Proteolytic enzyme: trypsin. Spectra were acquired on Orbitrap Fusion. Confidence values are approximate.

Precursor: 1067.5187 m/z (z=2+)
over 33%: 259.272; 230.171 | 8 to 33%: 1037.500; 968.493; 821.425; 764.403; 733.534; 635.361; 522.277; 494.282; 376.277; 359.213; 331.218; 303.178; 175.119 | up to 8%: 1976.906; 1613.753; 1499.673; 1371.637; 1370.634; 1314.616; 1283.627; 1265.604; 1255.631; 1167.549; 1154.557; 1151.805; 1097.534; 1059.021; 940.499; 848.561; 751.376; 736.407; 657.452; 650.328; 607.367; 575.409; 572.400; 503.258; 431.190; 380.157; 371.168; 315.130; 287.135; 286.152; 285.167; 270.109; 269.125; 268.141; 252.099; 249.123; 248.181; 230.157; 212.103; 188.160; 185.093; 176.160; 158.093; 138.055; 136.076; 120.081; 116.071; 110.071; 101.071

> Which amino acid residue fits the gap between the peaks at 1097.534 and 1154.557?
The separation is 57.023, consistent with glycine (G) at residue mass 57.021.

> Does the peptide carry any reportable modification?
Yes, report a TMT 6/10/11-plex tag on the N-terminus.

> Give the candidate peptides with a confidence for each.
[+229.1629]-EYLEGFEGQTTFAEQR
ID confidence: 99%

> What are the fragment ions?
[(175.12, "y1"), (303.18, "y2"), (503.26, "y4"), (650.33, "y5"), (751.38, "y6"), (1037.50, "y9"), (1370.63, "y12"), (1499.67, "y13"), (359.21, "b1"), (522.28, "b2"), (635.36, "b3"), (764.40, "b4"), (821.43, "b5"), (968.49, "b6"), (1097.53, "b7"), (1154.56, "b8"), (158.09, "y1-NH3"), (285.17, "y2-H2O"), (286.15, "y2-NH3"), (331.22, "a1"), (494.28, "a2"), (607.37, "a3"), (736.41, "a4"), (940.50, "a6"), (249.12, "int TF"), (269.13, "int GQT-H2O"), (287.14, "int GQT"), (315.13, "int EGQ"), (101.07, "immonium Q"), (120.08, "immonium F"), (136.08, "immonium Y"), (230.17, "tag ion"), (1371.64, "y12 M+1")]